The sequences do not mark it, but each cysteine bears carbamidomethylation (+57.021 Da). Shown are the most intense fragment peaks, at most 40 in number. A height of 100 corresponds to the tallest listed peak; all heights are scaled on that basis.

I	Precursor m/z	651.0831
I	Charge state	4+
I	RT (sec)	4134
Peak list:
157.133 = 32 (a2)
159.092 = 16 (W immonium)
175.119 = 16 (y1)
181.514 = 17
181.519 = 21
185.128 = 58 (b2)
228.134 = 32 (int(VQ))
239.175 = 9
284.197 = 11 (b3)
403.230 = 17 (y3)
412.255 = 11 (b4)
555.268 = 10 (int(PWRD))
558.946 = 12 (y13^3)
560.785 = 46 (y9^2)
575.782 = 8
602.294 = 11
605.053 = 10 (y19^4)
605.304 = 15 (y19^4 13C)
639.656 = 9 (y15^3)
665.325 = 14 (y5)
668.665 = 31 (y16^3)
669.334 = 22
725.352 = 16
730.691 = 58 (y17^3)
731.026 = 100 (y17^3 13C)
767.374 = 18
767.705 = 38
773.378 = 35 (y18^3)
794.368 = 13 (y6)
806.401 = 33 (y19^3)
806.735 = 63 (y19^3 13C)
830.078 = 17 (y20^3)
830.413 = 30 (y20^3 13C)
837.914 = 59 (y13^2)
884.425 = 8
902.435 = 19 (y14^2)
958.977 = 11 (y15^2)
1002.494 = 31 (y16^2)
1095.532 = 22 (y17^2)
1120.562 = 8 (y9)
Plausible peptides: {"LAVQWSLEPWRDPTKEFDIDR": "firm, 99%"}
Modifications: none
Formula: C119H177N31O35
Calculated mass: 2600.3023 Da
Error: +0.4 ppm
Backbone bonds with an ion: 13 of 20
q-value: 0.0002
Source protein: Heterokaryon incompatibility domain-containing protein (CHLRE_08g358564v5, A0A2K3DGA6)
Residues: 546-566
Residues the ladder does not order: P9-D12, P13-K15, F17-D18, I19-D20

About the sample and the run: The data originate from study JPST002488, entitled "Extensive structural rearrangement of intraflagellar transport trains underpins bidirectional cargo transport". Organism of origin: Chlamydomonas reinhardtii. The study determines the structure of retrograde intraflagellar transport trains in Chlamydomonas cilia using cryo-electron tomography and in situ cross-linking mass spectrometry. Cilia from a temperature-sensitive dynein-2 mutant, shifted to the restrictive temperature to enrich retrograde trains, were cross-linked with DSSO during deciliation. Size-exclusion fractions of the digest were analysed by LC-MS in two independent preparations. Proteolytic enzyme: trypsin. The mass spectrometer used for acquisition was Orbitrap Eclipse.